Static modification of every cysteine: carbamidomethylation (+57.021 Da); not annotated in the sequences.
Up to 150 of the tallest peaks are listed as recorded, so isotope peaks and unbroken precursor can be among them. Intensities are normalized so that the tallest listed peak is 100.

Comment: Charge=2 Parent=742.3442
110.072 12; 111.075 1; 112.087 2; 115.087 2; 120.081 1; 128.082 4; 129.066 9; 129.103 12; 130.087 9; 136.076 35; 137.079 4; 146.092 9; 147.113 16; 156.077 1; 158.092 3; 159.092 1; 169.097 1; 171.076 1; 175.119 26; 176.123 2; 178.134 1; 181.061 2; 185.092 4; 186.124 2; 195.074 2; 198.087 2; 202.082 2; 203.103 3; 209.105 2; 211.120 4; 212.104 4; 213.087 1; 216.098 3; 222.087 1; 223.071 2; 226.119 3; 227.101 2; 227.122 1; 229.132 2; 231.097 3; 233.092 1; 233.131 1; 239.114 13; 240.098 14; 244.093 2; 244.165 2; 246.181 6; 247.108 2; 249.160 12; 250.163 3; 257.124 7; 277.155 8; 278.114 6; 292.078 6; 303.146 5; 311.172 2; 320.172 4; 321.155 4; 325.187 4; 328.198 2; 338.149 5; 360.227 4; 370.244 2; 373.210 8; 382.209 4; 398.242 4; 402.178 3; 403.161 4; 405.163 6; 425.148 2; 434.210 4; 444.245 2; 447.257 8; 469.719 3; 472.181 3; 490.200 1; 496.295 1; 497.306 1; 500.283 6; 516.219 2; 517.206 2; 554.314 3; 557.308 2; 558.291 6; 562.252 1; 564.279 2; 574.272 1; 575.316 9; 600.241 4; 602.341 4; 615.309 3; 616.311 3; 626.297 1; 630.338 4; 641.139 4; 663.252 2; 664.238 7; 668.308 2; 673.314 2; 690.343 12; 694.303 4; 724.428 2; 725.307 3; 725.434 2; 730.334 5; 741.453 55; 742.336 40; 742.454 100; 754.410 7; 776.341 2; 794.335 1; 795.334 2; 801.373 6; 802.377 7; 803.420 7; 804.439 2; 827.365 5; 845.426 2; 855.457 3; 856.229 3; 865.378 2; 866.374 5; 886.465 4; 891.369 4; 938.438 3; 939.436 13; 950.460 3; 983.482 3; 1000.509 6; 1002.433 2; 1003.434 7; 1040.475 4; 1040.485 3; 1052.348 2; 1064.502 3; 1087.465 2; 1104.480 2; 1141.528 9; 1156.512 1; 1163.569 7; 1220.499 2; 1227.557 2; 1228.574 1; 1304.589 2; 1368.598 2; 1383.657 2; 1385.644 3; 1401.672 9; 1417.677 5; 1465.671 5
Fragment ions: 147.113 -> y_1, 246.181 -> y_2, 360.227 -> y_3, 447.257 -> y_4, 575.316 -> y_5, 690.343 -> y_6, 803.420 -> y_7, 950.460 -> y_8, 1064.502 -> y_9, 1227.557 -> y_10, 257.124 -> b_2, 129.103 -> y_1-H2O, 130.087 -> y_1-NH3, 557.308 -> y_5-H2O, 558.291 -> y_5-NH3, 673.314 -> y_6-NH3, 886.465 -> y_8-CH4SO, 1000.509 -> y_9-CH4SO, 1163.569 -> y_10-CH4SO, 239.114 -> b_2-H2O, 240.098 -> b_2-NH3, 402.178 -> b_3-H2O, 403.161 -> b_3-NH3, 516.219 -> b_4-H2O, 517.206 -> b_4-NH3, 663.252 -> b_5-H2O, 664.238 -> b_5-NH3, 776.341 -> b_6-H2O, 891.369 -> b_7-H2O, 1220.499 -> b_10-H2O, 229.132 -> a_2, 425.148 -> internal YNM[+15.9949], 490.200 -> internal NM[+15.9949]LD, 136.076 -> imm(Y), 137.079 -> imm(Y) isotope
Assignment: QQYNM[+15.9949]LDQSNVK (99%)
Formula: C61H98N18O23S | Mass error: -2.3 ppm | Matched intensity: 27% | Bonds covered: 10 of 11 | Residues the ladder does not order: none

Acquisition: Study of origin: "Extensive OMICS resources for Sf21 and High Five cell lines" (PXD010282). The study's record names Spodoptera frugiperda and Trichoplusia ni. The sample: strain: Sf21; material: cells; extract: tryptic peptides, high pH reversed-phase prefractionated; method: MaxQuant Andromeda peak list, HCD FTMS. The digesting enzyme was trypsin. Where isotope peaks gave a fragment's charge, it was converted to its singly charged m/z.